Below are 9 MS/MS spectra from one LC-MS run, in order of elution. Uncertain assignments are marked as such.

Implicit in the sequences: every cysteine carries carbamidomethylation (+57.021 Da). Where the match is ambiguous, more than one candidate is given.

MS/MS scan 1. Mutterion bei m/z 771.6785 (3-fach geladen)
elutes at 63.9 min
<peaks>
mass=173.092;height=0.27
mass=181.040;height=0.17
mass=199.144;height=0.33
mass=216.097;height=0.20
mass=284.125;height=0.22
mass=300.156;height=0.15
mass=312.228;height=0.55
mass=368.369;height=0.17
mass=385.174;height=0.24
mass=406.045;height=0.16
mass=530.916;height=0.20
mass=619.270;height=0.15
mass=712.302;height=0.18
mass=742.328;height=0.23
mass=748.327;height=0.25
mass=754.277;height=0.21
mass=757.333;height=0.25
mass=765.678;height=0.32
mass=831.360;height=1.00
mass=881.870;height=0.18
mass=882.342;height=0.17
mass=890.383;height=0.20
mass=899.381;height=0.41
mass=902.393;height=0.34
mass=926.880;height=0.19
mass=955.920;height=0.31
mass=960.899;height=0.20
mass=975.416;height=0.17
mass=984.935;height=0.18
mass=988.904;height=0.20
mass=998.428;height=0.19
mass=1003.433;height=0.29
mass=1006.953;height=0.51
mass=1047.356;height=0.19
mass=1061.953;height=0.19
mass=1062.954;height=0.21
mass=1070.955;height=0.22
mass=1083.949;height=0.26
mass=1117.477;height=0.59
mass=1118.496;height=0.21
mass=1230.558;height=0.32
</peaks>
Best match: ATETISSEAYGQDDVKNTAFK, carrying a calcium ion in place of two protons (+37.947 Da) at an undetermined site
Estimated probability: 0.40
Alternatives: none in contention
Peak annotations: y16²⁺ = 899.381 | prec-H2O³⁺ = 765.678 | y17²⁺ = 955.920 | b2 = 173.092 | b20²⁺ = 1083.949 | b4-H2O = 385.174 | b3-H2O = 284.125 | y19²⁺ = 1070.955 | y16-H2O²⁺ = 890.383 | y19-H2O²⁺ = 1061.953 | y12²⁺ = 712.302

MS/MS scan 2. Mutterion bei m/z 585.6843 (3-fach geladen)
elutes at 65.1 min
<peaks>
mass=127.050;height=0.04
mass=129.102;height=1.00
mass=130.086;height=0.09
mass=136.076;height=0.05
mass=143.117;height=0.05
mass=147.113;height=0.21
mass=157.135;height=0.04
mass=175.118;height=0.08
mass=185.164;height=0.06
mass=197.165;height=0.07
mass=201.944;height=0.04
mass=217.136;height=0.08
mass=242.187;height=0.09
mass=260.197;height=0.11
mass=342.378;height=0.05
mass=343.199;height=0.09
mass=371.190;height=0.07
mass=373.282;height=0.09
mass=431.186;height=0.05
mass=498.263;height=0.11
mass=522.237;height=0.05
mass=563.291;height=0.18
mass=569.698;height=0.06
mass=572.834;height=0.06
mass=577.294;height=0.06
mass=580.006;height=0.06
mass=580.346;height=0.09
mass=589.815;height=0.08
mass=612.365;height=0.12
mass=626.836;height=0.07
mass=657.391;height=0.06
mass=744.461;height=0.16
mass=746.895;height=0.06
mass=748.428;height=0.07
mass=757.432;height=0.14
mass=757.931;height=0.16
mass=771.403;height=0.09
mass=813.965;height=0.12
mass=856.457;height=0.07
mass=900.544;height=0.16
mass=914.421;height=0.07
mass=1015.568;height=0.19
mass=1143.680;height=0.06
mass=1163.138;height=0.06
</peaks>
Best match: KLAEGIKN(+0.98)GVGNSILIK
Estimated probability: 0.99
Alternatives: none in contention
Share of listed intensity explained: 63%; Protein match: Enolase (eno, A0ABN3ZFQ3); Taxon: Bacillus atrophaeus; Order not fixed by the main ion series: A3-E4, G5-I6, G9-V10, G11-I14
Peak annotations: y1-H2O = 129.102 | y1 = 147.113 | y10 = 1015.568 | y7 = 744.461 | y15²⁺ iso1 = 757.931 | y9 = 900.544 | y15²⁺ = 757.432 | y16²⁺ = 813.965 | b6 = 612.365 | y2 = 260.197 | b2 = 242.187 | y1-NH3 = 130.086 | y3 = 373.282 | b13-NH3²⁺ = 626.836 | b15²⁺ = 748.428 | int LAEG = 371.190 | y11 = 1143.680 | y13²⁺ = 657.391 | prec-NH3³⁺ = 580.006

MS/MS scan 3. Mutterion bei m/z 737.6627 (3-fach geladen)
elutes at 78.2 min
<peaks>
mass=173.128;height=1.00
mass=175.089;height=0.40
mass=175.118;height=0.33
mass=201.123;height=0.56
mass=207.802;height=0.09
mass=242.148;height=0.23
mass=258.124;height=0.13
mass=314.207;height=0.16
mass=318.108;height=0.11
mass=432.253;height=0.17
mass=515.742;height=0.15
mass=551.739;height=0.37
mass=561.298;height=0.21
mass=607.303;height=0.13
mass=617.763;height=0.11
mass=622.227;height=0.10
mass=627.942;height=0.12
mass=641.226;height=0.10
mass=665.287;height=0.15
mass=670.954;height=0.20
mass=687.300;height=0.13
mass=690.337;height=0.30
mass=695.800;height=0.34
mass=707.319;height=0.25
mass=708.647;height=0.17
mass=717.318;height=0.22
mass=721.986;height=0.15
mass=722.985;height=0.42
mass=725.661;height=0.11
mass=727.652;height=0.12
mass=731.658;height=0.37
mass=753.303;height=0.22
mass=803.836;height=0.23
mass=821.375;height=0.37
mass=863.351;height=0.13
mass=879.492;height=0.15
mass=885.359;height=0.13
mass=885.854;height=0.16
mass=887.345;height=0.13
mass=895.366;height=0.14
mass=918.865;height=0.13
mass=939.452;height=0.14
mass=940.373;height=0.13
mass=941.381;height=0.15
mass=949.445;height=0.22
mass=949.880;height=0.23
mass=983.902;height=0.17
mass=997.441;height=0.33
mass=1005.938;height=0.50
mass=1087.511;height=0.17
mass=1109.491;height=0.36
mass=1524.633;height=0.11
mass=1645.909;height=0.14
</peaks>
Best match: SIIQYTGVSDCKMEEGSLR plus a calcium ion in place of two protons (+37.947 Da), site not determined
Estimated probability: 0.90
Alternatives: none in contention
Protein match: Aspartyl/glutamyl-tRNA(Asn/Gln) amidotransferase subunit B (gatB, A0ABM5LTF7); Taxon: Bacillus atrophaeus
Peak annotations: a2 = 173.128 | b2 = 201.123 | y17²⁺ = 1005.938 | y7 = 821.375 | prec-H2O³⁺ = 731.658 | y9 = 1109.491 | b12²⁺ = 695.800 | y1 = 175.118 | y6 = 690.337 | int IQ = 242.148 | y14²⁺ = 803.836 | y13²⁺ = 753.303 | y5 = 561.298 | y17³⁺ = 670.954 | y4 = 432.253 | y18³⁺ = 708.647 | y15²⁺ iso1 = 885.854 | b3 = 314.207 | b16²⁺ = 918.865 | y15²⁺ = 885.359 | b12-NH3²⁺ = 687.300 | y16-H2O²⁺ = 940.373

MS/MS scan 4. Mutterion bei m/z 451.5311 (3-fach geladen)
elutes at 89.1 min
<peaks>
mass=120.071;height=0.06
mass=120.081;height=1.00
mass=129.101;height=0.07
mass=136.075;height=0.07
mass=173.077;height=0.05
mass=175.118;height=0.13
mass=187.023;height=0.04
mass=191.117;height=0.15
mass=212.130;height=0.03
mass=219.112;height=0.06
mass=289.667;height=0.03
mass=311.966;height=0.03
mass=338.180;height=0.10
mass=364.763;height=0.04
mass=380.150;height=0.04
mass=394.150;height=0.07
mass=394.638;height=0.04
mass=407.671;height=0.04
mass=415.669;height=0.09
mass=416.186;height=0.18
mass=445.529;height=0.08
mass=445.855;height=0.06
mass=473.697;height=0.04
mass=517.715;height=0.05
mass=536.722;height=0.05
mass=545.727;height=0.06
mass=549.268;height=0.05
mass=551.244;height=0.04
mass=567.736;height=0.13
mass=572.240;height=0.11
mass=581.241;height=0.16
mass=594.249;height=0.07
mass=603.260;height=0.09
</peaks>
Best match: FATSDLNDLYR, carrying a calcium ion in place of two protons (+37.947 Da) at an undetermined site
Estimated probability: 0.90
Alternatives: none in contention
Protein match: DNA-directed RNA polymerase subunit beta' (rpoC, A0ABM5M3F4); Taxon: Bacillus atrophaeus
Peak annotations: F immonium = 120.081 | y6²⁺ = 416.186 | a2 = 191.117 | y9²⁺ = 567.736 | y1 = 175.118 | y2 = 338.180 | y10²⁺ = 603.260 | prec-H2O³⁺ = 445.529 | y10-H2O²⁺ = 594.249 | Y immonium = 136.075 | b2 = 219.112 | prec-NH3³⁺ = 445.855 | y6-NH3²⁺ = 407.671 | y7²⁺ = 473.697

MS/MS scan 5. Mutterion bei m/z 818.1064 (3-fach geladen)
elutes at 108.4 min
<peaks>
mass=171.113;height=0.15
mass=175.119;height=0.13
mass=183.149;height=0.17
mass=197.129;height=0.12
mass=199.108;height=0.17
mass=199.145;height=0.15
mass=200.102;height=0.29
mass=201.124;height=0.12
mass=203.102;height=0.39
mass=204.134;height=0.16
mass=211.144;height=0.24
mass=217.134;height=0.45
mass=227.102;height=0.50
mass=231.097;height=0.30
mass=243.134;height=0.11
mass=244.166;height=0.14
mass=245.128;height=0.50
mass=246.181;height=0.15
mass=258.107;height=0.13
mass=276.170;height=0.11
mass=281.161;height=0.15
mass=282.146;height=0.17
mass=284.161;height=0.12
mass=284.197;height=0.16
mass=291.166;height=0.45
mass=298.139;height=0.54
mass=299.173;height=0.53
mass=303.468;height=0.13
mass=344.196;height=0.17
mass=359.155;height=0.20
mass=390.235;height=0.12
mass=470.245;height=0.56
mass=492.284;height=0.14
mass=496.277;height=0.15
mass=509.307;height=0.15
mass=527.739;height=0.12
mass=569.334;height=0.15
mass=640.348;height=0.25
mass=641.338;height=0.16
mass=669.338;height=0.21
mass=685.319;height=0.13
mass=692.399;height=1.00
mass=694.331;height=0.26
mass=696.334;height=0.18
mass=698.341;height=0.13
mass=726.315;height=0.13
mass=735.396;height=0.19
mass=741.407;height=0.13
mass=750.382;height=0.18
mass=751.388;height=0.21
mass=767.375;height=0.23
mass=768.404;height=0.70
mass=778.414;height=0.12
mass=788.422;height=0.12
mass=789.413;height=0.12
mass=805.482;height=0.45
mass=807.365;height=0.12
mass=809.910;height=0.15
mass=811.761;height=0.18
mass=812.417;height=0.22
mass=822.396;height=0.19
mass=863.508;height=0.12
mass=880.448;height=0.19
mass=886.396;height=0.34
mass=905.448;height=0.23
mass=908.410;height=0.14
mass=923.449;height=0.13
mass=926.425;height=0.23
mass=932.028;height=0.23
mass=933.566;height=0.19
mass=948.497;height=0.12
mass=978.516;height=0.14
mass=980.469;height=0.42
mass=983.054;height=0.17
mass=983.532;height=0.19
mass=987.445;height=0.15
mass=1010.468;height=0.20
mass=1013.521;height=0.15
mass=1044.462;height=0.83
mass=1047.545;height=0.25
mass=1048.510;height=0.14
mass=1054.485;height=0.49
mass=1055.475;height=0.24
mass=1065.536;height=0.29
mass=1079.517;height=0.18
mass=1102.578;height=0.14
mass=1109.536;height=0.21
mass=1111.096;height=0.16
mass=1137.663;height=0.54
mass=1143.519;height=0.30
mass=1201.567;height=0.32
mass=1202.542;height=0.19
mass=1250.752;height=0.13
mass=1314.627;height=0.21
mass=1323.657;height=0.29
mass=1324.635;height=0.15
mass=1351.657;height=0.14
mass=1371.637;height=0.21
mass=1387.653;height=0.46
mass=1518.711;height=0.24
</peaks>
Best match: TEQETHSLQFLGFKLPVSYVK selected as M+1
Estimated probability: 0.99
Alternatives: none in contention
Share of listed intensity explained: 30%; Protein match: Sporulation protein (BATR1942_10985, A0ABM5LZ49); Taxon: Bacillus atrophaeus; Order not fixed by the main ion series: T1-E2, E4-T5, S7-L8, P16-V17, S18-Y19, V20-K21
Peak annotations: y6 = 692.399 | y10 = 1137.663 | b9 = 1054.485 | y7 = 805.482 | a2 = 203.102 | b10 = 1201.567 | b2 = 231.097 | b13 = 1518.711 | b8 = 926.425 | y16²⁺ = 932.028 | b11 = 1314.627 | b12 = 1371.637 | b3 = 359.155 | b15²⁺ = 880.448 | y8 = 933.566 | prec-H2O³⁺ = 811.761 | y19²⁺ = 1111.096 | y4 = 496.277 | y2 = 246.181 | b18-NH3²⁺ = 1013.521 | y10²⁺ = 569.334 | y19-NH3²⁺ = 1102.578 | b8-H2O = 908.410 | b17²⁺ = 978.516 | y11 = 1250.752 | b6 = 726.315 | y15²⁺ = 863.508 | int PVS = 284.161 | b9²⁺ = 527.739

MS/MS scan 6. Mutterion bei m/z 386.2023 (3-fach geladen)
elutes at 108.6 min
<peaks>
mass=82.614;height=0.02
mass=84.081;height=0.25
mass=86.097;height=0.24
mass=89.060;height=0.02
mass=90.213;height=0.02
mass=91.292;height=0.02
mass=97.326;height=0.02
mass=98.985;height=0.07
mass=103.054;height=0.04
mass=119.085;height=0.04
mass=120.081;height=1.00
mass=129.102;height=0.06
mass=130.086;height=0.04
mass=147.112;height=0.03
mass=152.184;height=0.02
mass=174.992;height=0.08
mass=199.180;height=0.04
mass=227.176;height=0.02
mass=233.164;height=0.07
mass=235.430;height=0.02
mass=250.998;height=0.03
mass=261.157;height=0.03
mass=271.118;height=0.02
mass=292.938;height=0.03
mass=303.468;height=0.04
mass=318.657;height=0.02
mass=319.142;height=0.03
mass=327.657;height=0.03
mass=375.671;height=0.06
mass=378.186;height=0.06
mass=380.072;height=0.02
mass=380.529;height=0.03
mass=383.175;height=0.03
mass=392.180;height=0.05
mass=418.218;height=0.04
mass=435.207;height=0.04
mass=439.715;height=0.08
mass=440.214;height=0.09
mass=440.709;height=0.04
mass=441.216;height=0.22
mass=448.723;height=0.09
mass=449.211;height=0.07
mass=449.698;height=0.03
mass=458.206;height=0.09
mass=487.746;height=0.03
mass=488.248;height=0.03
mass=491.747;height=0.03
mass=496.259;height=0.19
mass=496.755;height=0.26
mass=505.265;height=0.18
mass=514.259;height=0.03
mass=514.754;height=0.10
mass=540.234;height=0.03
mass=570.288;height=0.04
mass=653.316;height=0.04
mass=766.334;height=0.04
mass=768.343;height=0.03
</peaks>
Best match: FLIELENLK + a calcium ion in place of two protons (+37.947 Da) (site open)
Estimated probability: 0.90
Alternatives: none in contention
Protein match: Global transcriptional regulator CodY (codY, A0ABM5LW92); Taxon: Bacillus atrophaeus
Peak annotations: F immonium = 120.081 | y8-NH3²⁺ = 496.755 | K-NH3 immonium = 84.081 | L/I immonium = 86.097 | y8-H2O²⁺ = 496.259 | y8²⁺ = 505.265 | y7²⁺ = 448.723 | y7-NH3²⁺ = 440.214 | y7-H2O²⁺ = 439.715 | a2 = 233.164 | y1-H2O = 129.102 | y6²⁺ = 392.180 | y6-NH3 = 766.334 | y1-NH3 = 130.086 | int LI-CO = 199.180 | y1 = 147.112 | y6-H2O²⁺ = 383.175 | y5-NH3²⁺ = 319.142 | y5²⁺ = 327.657 | prec-NH3³⁺ = 380.529 | b2 = 261.157 | y4²⁺ = 271.118 | y5-H2O²⁺ = 318.657 | int LI = 227.176

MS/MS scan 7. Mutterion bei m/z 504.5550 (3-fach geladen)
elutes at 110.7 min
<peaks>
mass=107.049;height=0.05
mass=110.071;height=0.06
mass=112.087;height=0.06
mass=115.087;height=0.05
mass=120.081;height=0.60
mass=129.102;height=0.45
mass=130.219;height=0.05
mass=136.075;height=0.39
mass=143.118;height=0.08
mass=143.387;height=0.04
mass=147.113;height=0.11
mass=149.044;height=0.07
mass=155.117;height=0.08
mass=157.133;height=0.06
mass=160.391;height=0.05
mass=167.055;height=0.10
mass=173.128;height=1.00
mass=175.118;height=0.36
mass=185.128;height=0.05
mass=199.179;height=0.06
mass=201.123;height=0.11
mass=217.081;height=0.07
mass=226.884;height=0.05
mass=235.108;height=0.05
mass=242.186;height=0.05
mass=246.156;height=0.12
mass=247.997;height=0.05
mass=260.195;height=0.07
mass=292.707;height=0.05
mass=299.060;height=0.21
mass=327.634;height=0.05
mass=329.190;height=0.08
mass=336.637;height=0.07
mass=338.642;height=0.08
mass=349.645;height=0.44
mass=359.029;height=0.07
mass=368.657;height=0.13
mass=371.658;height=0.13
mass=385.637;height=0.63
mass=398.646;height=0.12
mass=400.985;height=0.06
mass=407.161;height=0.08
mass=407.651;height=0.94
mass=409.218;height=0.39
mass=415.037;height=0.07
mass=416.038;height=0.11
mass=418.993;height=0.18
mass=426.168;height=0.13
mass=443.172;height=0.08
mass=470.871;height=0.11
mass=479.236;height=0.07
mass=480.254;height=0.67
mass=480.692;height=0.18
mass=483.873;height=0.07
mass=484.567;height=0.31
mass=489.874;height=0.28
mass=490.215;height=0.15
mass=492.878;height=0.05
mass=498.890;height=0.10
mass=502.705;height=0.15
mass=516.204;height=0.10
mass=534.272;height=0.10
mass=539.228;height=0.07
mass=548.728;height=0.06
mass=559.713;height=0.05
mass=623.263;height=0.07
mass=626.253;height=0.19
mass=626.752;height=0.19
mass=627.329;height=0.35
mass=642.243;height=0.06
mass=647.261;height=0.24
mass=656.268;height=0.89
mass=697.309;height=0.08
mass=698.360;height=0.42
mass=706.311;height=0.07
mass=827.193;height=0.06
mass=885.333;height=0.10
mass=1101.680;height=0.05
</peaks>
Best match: TVSEMIDAFAYAR + a calcium ion in place of two protons (+37.947 Da) (site open)
Estimated probability: 0.90
Alternatives: none in contention
Protein match: 1,4-dihydroxy-2-naphthoyl-CoA synthase (menB, A0ABN3ZE98); Taxon: Bacillus atrophaeus
Peak annotations: a2 = 173.128 | y11²⁺ = 656.268 | y4 = 480.254 | F immonium = 120.081 | y6 = 698.360 | Y immonium = 136.075 | y3 = 409.218 | y1 = 175.118 | y5 = 627.329 | y11-H2O²⁺ = 647.261 | y7²⁺ = 426.168 | y2 = 246.156 | b2 = 201.123 | y12³⁺ = 470.871 | b8 = 885.333 | y9-H2O²⁺ = 539.228 | int SE = 217.081 | R-NH3 immonium = 112.087 | int AY = 235.108

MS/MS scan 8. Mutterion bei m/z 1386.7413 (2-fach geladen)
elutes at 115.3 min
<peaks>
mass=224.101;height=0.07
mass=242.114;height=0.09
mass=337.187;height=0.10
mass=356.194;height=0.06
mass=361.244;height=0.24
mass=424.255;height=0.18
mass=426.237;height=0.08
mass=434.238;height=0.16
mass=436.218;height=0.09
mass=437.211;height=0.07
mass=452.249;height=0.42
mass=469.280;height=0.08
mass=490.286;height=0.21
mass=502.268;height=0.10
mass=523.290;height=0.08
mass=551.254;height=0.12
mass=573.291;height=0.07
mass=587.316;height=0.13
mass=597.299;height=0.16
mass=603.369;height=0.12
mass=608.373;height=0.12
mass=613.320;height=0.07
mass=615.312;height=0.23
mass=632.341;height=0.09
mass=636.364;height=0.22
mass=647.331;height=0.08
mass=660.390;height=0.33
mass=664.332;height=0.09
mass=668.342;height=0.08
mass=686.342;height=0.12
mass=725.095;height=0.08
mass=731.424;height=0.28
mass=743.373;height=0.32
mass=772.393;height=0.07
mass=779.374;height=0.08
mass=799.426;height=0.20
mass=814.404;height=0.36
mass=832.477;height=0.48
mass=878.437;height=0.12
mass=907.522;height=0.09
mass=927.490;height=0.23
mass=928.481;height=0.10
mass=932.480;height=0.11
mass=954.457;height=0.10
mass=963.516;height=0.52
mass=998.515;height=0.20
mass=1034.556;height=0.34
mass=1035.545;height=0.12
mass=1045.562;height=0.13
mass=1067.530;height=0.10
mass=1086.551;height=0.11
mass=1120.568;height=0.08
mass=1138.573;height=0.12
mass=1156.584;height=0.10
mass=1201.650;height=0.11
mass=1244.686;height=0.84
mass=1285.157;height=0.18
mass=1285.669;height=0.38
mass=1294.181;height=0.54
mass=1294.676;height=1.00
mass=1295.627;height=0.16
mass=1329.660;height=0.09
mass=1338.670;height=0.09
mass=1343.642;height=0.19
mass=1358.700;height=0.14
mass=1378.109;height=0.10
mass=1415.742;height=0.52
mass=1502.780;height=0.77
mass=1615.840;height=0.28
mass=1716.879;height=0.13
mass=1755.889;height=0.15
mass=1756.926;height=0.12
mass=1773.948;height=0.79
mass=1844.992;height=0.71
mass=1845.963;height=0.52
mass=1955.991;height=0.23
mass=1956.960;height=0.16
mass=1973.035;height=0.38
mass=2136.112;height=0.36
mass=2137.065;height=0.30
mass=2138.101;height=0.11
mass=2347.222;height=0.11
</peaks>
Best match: IAPSGPIYQAGTLSGNPLAMTAGLETLK selected as M+1
Estimated probability: 0.99
Alternatives: none in contention
Share of listed intensity explained: 68%; Protein match: Glutamate-1-semialdehyde 2,1-aminomutase (hemL, A0ABM5LZJ0); Taxon: Bacillus atrophaeus; Order not fixed by the main ion series: I1-A2, P3-G5, G11-T12, G15-N16, P17-L18, T26-K28
Peak annotations: y26²⁺ iso1 = 1294.676 | y12 = 1244.686 | y18 = 1773.948 | y15 = 1502.780 | y19 = 1844.992 | y26²⁺ = 1294.181 | y9 = 963.516 | y14 = 1415.742 | y8 = 832.477 | int PSGPI = 452.249 | y20 = 1973.035 | y26-NH3²⁺ = 1285.669 | y21 = 2136.112 | y10 = 1034.556 | y6 = 660.390 | y15-NH3²⁺ = 743.373 | y16 = 1615.840 | y7 = 731.424 | y3 = 361.244 | int PSGPIY = 615.312 | y20-NH3 = 1955.991 | b9 = 927.490 | b7 = 636.364 | y4 = 490.286 | b8 = 799.426 | b10 = 998.515 | y26-H2O²⁺ = 1285.157 | b12-H2O = 1138.573 | a7 = 608.373 | y5 = 603.369 | y18-NH3 = 1756.926 | b12 = 1156.584 | int PIYQ = 502.268 | int PSG = 242.114 | b5 = 426.237 | b6 = 523.290 | int PSG-H2O = 224.101

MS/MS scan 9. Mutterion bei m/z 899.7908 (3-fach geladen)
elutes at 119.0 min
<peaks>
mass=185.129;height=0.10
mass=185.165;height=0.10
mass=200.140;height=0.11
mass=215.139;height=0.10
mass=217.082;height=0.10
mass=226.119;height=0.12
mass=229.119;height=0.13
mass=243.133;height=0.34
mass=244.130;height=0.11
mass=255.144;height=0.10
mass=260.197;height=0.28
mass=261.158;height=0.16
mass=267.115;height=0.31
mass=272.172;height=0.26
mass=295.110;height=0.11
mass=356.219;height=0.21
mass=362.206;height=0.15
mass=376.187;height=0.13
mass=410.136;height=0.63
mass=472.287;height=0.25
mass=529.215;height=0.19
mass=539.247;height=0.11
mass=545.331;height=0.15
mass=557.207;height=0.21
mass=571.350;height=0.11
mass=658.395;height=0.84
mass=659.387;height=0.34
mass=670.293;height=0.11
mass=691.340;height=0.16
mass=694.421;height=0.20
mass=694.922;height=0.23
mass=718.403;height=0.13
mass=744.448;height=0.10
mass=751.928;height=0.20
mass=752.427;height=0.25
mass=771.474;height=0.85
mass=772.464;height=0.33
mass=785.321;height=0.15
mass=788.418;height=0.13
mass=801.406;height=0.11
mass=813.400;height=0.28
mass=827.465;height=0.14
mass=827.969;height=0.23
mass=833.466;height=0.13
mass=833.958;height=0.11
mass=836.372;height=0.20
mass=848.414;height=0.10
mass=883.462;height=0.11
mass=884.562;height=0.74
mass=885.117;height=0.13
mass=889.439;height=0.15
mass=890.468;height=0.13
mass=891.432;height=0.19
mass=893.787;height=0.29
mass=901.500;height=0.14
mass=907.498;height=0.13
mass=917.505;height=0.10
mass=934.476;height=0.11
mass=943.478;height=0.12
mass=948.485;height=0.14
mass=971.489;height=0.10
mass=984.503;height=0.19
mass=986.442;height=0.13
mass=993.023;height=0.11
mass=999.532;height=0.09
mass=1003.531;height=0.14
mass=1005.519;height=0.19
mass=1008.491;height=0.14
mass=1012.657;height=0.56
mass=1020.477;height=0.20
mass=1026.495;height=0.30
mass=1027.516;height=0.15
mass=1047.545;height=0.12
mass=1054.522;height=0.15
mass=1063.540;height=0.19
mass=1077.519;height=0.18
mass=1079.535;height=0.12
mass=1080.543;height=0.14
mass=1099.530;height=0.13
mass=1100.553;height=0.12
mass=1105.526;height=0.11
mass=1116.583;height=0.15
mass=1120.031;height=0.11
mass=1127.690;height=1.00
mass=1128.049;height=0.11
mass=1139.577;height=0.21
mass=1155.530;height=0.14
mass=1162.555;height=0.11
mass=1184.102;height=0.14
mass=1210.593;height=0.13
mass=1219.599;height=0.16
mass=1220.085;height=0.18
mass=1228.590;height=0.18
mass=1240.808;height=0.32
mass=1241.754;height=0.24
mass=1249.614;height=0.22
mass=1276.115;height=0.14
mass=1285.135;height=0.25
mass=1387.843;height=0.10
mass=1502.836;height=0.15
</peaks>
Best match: KAMLEDISVLTGGEVITEDLGLDLK and a calcium ion in place of two protons (+37.947 Da), position not fixed by the fragments
Estimated probability: 0.35
Alternatives: none in contention
Peak annotations: prec-H2O³⁺ = 893.787 | y2 = 260.197 | y24²⁺ = 1285.135 | y23²⁺ = 1249.614 | b19²⁺ = 1020.477 | y19²⁺ = 1005.519 | b23²⁺ = 1219.599 | b17-H2O²⁺ = 889.439 | y20-NH3²⁺ = 1054.522 | y5 = 545.331 | y9 = 1003.531 | y22²⁺ = 1184.102 | b24²⁺ = 1276.115 | b23-H2O²⁺ = 1210.593 | b7 = 801.406 | b2 = 200.140 | b21²⁺ = 1105.526

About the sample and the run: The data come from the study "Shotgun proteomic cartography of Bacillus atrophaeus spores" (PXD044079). The sample was sourced from Bacillus atrophaeus ATCC 9372. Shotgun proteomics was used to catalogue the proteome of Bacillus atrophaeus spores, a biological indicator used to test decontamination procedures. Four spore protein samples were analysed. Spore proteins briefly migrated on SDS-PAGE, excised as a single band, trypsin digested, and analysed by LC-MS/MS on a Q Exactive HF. Experimental condition: strain: ATCC 9372; material: spores; extract: SDS-PAGE single band, trypsin digest. The digestion used trypsin. The mass spectrometer used for acquisition was Q Exactive HF.